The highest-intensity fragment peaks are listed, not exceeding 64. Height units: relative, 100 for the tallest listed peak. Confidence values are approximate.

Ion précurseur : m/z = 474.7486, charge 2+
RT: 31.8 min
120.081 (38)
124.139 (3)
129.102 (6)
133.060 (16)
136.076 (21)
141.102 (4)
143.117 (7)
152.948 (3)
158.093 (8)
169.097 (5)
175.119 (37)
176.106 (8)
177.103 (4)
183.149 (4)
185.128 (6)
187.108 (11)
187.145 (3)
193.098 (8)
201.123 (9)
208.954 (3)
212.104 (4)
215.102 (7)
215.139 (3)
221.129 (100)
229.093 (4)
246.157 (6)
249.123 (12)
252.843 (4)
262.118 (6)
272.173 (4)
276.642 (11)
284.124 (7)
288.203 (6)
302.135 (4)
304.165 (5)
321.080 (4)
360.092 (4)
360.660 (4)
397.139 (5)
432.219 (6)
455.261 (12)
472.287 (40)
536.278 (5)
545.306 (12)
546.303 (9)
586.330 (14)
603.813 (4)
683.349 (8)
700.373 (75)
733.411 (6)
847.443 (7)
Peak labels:
y1 +R	175.119
y2 +I	288.203
y4 +PS	472.287
y5 +N	586.330
y6 +N	700.373
y7 +F	847.443
b2 +TF	249.123
y1-NH3	158.093
y4-NH3	455.261
y6-NH3	683.349
a2	221.129
int(SI)	201.123
int(NP)	212.104
int(NN)	229.093
int(FN)	262.118
Imm-F	120.081
Best hit: TFNNPSIR, probability 0.99
Mods: none | Precursor error: +0.2 ppm | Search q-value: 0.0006 | Protein match: Uncharacterized protein (PTSG_11965, F2U485) | Position in protein: 557-564 | Protein's organism: Salpingoeca rosetta | Measured neutral mass: 947.483 Da

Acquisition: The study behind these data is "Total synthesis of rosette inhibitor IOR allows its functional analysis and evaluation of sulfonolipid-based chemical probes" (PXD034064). For digestion, trypsin was used.